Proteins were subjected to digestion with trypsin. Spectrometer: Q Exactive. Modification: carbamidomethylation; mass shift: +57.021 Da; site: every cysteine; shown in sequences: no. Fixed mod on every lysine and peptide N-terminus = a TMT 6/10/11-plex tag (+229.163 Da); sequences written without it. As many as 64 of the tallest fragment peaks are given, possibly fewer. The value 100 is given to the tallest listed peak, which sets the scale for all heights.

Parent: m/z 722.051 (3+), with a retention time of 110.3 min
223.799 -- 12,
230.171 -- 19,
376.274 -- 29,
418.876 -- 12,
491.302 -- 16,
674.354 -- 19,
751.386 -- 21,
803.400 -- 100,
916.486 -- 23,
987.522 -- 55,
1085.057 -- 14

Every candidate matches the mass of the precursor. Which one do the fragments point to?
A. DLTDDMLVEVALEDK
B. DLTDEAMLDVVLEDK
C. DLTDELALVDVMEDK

Option C: DLTDELALVDVMEDK.

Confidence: secure, 99%
Peak annotations:
| m/z | ion |
|---|---|
| 230.171 | whole tag |
| 376.274 | y1 |
| 491.302 | y2 |
| 674.354 | b4 |
| 751.386 | y4 |
| 803.400 | b5 |
| 916.486 | b6 |
| 987.522 | b7 |